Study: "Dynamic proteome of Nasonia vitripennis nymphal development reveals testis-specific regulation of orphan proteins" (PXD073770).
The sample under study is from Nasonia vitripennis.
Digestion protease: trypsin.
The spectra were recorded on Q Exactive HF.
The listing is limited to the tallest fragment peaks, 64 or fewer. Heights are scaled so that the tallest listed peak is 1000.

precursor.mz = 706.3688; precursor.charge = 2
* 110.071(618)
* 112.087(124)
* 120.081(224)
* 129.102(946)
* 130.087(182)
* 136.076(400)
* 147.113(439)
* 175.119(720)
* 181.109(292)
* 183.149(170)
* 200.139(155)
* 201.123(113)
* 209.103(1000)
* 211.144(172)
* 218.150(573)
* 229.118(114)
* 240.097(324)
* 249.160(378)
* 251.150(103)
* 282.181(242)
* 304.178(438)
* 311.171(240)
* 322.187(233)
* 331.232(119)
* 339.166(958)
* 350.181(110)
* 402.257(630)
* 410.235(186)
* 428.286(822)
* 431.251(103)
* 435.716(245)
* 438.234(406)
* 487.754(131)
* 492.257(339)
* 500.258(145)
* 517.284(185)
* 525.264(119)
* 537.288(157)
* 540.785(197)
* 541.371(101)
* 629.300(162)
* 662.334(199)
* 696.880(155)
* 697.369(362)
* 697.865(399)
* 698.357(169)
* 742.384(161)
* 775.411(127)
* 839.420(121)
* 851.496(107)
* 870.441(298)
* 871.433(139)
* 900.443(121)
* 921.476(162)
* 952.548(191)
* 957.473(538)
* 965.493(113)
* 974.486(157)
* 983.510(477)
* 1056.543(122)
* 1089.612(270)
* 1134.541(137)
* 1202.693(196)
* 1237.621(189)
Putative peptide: [Gln->pyro-Glu]-QQVVSQLEDARR, 99%
Backbone bonds with an ion: 7 of 11
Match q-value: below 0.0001
From protein: Paramyosin (100114679, A0A7M7H8N9)
Residues: 234-245
Taxon: Nasonia vitripennis
Neutral mass: 1410.723 Da
Annotation:
m/z 112.087: imm(R-NH3)
m/z 175.119: y_1
m/z 240.097: b_2
m/z 311.171: a_3
m/z 339.166: b_3
m/z 402.257: y_3
m/z 438.234: b_4
m/z 487.754: y_8++
m/z 500.258: y_4-NH3
m/z 517.284: y_4
m/z 525.264: b_5
m/z 537.288: y_9++
m/z 629.300: y_5-NH3
m/z 697.369: precursor-H2O++
m/z 697.865: precursor-H2O++ isotope
m/z 742.384: y_6-NH3
m/z 870.441: y_7-NH3
m/z 957.473: y_8-NH3
m/z 1056.543: y_9-NH3
m/z 1237.621: b_11
Further peaks fit a co-eluting peptide: HALHTYFLPLAK, 2+, precursor 705.90. Ions: y_1 147.113, b_2 209.103, y_2 218.150, b_3 322.187, y_3 331.232, y_4 428.286, y_5 541.371, y_8 952.548, b_8 983.510, y_9 1089.612, y_10 1202.693